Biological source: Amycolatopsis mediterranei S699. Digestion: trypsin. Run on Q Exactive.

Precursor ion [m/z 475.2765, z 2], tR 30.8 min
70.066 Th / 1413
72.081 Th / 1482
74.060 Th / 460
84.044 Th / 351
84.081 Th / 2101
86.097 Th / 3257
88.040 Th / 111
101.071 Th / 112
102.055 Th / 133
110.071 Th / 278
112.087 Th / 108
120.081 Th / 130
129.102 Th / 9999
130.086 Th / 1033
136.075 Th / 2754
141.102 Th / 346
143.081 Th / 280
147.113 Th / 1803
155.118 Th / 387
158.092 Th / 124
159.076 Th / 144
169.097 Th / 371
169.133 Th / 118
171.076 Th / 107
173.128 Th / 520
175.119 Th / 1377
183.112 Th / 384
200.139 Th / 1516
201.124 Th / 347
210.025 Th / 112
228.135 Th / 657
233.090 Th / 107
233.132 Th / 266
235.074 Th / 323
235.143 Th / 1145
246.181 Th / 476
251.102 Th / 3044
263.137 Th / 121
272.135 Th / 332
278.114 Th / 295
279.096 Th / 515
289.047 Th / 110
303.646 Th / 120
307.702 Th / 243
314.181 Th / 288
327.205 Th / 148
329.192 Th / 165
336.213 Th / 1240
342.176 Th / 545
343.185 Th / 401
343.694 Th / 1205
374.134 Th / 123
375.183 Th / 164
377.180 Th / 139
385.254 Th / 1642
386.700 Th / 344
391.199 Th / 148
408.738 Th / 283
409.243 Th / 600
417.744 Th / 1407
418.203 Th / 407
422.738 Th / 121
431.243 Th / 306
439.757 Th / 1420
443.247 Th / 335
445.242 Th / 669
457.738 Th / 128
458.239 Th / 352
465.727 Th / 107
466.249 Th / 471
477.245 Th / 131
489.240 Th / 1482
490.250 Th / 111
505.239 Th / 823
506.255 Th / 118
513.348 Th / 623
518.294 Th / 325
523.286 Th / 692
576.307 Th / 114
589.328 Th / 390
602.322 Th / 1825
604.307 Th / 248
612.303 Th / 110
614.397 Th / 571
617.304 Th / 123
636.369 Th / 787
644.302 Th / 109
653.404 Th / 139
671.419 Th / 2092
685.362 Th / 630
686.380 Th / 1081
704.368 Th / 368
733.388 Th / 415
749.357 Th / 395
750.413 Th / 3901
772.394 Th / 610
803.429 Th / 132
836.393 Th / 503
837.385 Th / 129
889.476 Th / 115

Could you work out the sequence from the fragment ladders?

Precursor (2+) at m/z 475.2765: neutral mass 948.538 Da.

y series, C-terminal end first, starting from the mass of water plus a proton (19.018):
y1 147.113: +128.095 = K
y2 246.181: +99.068 = V
y3 409.243: +163.062 = Y
y4 523.286: +114.043 = N
y5 636.369: +113.083 = L/I
y6 750.413: +114.044 = N
From the end of the y ladder to the whole peptide (MH+): 199.13 = maybe A + K; order not shown

The b series goes from the N-terminus, and its starting value is a proton (1.007):
b2 200.139: +199.132 = maybe A + K; order not shown
b3 314.181: +114.042 = N
b(n) 704.368: +390.187 = a gap that this step does not resolve
From the last b ion to the whole peptide (MH+, less water): 227.17 = maybe K + V; order not shown

Together the steps give [199.132 Da]NLNYVK, with each open stretch written as its mass. Mass does not tell L from I, so L stands for either.

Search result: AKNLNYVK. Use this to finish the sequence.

AK weighs 199.132, for the gap of 199.132.
Its calculated mass is 948.539 Da, and the precursor gives 948.538.

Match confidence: secure
Marked peaks: 147.113 = y1, 246.181 = y2, 409.243 = y3, 523.286 = y4, 636.369 = y5, 750.413 = y6, 439.757 = y7^2, 200.139 = b2, 314.181 = b3, 704.368 = b6, 129.102 = y1-18, 130.086 = y1-17, 506.255 = y4-17, 733.388 = y6-17, 431.243 = y7-17^2, 183.112 = b2-17, 342.176 = int NLN, 377.180 = int NYV, 391.199 = int LNY, 505.239 = int NLNY, 72.081 = V immonium, 84.081 = K-17 immonium, 86.097 = L/I immonium, 136.075 = Y immonium